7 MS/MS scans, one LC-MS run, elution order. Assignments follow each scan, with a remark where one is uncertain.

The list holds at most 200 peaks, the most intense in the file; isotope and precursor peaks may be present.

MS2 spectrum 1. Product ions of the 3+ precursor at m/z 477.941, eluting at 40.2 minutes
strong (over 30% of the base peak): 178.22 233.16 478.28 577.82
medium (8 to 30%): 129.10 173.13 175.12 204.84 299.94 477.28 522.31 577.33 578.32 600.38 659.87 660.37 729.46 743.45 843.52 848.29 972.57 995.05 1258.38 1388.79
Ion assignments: 175.12: y1, 729.46: y5, 843.52: y6, 972.57: y7, 522.31: y8^2, 659.87: y10^2, 577.33: y9-18^2, 577.82: y9-17^2, 233.16: a2, 578.32: y9-17^2 M+1, 660.37: y10^2 M+1
Candidates, best first:
  IFQAENAK[+114.0429]IKR | 0.50
  IFQAENAKIK[+114.0429]R | 0.50
Source protein: Exocyst complex component 8 (EXOC8, Q8IYI6) | Precursor neutral mass: 1430.801 Da

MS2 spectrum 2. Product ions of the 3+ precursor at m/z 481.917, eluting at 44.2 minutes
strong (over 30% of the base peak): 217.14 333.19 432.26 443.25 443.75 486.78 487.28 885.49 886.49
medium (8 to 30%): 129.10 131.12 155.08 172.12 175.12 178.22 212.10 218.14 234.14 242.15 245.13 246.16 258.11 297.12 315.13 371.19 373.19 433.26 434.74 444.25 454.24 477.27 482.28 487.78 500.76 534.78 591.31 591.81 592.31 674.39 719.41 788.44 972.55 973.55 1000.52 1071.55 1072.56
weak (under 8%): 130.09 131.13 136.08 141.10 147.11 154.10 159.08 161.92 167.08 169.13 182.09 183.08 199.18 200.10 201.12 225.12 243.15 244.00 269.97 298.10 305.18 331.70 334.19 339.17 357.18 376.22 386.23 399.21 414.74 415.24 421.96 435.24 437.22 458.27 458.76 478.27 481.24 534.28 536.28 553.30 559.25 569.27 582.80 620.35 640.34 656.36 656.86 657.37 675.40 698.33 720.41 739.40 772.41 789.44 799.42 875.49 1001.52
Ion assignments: 175.12: y1, 246.16: y2, 333.19: y3, 432.26: y4, 674.39: y5, 788.44: y6, 885.49: y7, 443.25: y7^2, 1000.52: y8, 500.76: y8^2, 1071.55: y9, 536.28: y9^2, 656.86: y11^2, 245.13: b2, 373.19: b3, 559.25: b5, 434.74: y7-17^2, 591.31: y10-18^2, 217.14: a2, 159.08: int SA, 200.10: int QA, 212.10: int PN, 242.15: int LQ, 315.13: int QAD, 454.24: int PNK[+114.0429], 569.27: int DPNK[+114.0429], 640.34: int PNK[+114.0429]VS, 218.14: a2 M+1, 243.15: int LQ M+1, 334.19: y3 M+1, 433.26: y4 M+1, 435.24: y7-17^2 M+1, 443.75: y7^2 M+1, 591.81: y10-18^2 M+1, 592.31: y10-18^2 M+2, 675.40: y5 M+1, 789.44: y6 M+1, 886.49: y7 M+1, 1001.52: y8 M+1, 1072.56: y9 M+1
Candidates, best first:
  MLQADPNK[+114.0429]VSAR | 0.99
Modified residues: a diglycine remnant of ubiquitin on K8 | Source protein: RNA-splicing ligase RtcB homolog (RTCB, Q9Y3I0) | Precursor neutral mass: 1442.729 Da

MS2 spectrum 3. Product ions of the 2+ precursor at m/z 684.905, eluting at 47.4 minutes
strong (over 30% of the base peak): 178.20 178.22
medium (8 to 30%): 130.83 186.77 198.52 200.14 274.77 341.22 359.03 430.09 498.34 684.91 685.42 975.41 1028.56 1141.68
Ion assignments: 1141.68: y9, 341.22: b3, 200.14: a2
Candidates, best first:
  NILMSK[+114.0429]VKPPK | 0.30
  NILMSKVK[+114.0429]PPK | 0.25
Precursor neutral mass: 1367.795 Da

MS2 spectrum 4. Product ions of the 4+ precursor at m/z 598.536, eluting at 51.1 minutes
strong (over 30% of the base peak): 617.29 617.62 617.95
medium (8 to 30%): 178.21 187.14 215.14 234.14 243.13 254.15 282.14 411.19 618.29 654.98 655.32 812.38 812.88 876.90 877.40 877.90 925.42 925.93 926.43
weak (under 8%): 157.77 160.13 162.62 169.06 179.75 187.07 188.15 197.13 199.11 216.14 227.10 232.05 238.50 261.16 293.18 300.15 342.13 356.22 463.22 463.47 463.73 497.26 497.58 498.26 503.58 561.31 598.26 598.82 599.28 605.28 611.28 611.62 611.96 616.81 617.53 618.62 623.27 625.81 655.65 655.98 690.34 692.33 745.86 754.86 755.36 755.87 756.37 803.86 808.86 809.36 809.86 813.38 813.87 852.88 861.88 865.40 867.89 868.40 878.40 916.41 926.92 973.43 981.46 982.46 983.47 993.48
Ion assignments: 234.14: y2, 623.27: y5, 865.40: y6, 993.48: y7, 497.26: y7^2, 561.31: y8^2, 625.81: y9^2, 690.34: y10^2, 754.86: y11^2, 503.58: y11^3, 812.38: y12^2, 876.90: y13^2, 925.42: y14^2, 617.29: y14^3, 654.98: y15^3, 187.07: b2, 300.15: b3, 616.81: y9-18^2, 745.86: y11-18^2, 803.86: y12-17^2, 867.89: y13-18^2, 916.41: y14-18^2, 169.06: b2-18, 282.14: b3-18, 411.19: b4-18, 199.11: int PE-28, 215.14: int LE-28, 227.10: int PE, 243.13: int LE, 342.13: int PED, 356.22: int LEL, 216.14: int LE-28 M+1, 617.62: y14^3 M+1, 617.95: y14^3 M+2, 618.29: y14^3 M+3, 655.32: y15^3 M+1, 655.65: y15^3 M+2, 655.98: y15^3 M+3, 755.36: y11^2 M+1, 755.87: y11^2 M+2, 756.37: y11^2 M+3, 812.88: y12^2 M+1, 813.38: y12^2 M+2, 868.40: y13-18^2 M+1, 877.40: y13^2 M+1, 877.90: y13^2 M+2, 878.40: y13^2 M+3, 925.93: y14^2 M+1, 926.43: y14^2 M+2
Candidates, best first:
  EGLELPEDEEEKKK[+114.0429]MEESK | 0.85
  EGLELPEDEEEKK[+114.0429]KMEESK | 0.10
Modified residues: a diglycine remnant of ubiquitin on K14 | Precursor neutral mass: 2390.115 Da

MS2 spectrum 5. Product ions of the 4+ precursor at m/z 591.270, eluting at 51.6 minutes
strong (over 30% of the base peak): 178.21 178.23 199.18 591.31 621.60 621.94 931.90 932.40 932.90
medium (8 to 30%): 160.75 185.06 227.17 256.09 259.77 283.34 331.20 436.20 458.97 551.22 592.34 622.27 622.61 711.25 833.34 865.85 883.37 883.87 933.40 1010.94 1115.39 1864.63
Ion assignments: 436.20: y3, 551.22: y4, 711.25: y5, 1115.39: y9, 883.37: y14^2, 931.90: y15^2, 621.60: y15^3, 1010.94: y17^2, 227.17: b2, 199.18: a2, 621.94: y15^3 M+1, 622.27: y15^3 M+2, 622.61: y15^3 M+3, 883.87: y14^2 M+1, 932.40: y15^2 M+1, 932.90: y15^2 M+2, 933.40: y15^2 M+3
Candidates, best first:
  ILDSAPTGIK[+114.0429]HDGTMC[+57.0215]DTC[+57.0215]R | 0.90
Modified residues: a diglycine remnant of ubiquitin on K10, carbamidomethylation on C16 and carbamidomethylation on C19 | Source protein: E3 ubiquitin-protein ligase MIB1 (MIB1, Q86YT6) | Precursor neutral mass: 2361.051 Da

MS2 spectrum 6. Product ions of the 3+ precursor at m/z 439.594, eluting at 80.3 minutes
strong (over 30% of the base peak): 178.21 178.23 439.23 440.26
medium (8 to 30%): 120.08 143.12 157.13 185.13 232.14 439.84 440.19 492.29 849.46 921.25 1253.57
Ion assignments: 232.14: y2, 492.29: y4, 849.46: y6, 185.13: b2, 157.13: a2, 120.08: F immonium
Candidates, best first:
  ALLGLDK[+114.0429]FLGR | 0.90
Modified residues: a diglycine remnant of ubiquitin on K7 | Source protein: Rab11 family-interacting protein 1 (RAB11FIP1, Q6WKZ4) | Precursor neutral mass: 1315.760 Da

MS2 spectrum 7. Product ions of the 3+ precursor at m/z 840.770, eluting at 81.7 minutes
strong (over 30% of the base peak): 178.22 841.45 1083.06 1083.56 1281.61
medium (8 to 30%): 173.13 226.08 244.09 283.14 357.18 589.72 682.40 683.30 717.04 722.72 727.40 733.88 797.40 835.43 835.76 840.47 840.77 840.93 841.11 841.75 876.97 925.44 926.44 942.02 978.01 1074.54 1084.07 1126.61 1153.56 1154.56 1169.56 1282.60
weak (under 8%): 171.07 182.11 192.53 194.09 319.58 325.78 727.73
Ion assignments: 683.30: y5, 925.44: y6, 1153.56: y8, 1281.61: y9, 727.40: b6, 1126.61: b10, 840.77: prec^3, 357.18: int IQD, 926.44: y6 M+1, 1154.56: y8 M+1
Candidates, best first:
  KQELEVLTANIQDLK[+114.0429]EEYSR | 0.90
Modified residues: a diglycine remnant of ubiquitin on K15 | Source protein: Kinetochore protein Spc25 (SPC25, Q9HBM1) | Precursor neutral mass: 2519.288 Da

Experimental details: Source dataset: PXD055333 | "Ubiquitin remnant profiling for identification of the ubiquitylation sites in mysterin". The origin of the sample is Homo sapiens. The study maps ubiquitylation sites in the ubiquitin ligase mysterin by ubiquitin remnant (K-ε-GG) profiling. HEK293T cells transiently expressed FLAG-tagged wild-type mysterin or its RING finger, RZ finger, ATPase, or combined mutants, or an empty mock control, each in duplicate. Recorded for this sample: strain: HEK293T; material: cells; genotype: mysterin RING finger mutant (H4014N) overexpression; extract: K-ε-GG ubiquitin remnant peptide enrichment. Digest: trypsin. The instrument was Orbitrap Fusion Lumos, and the fragmentation method was HCD.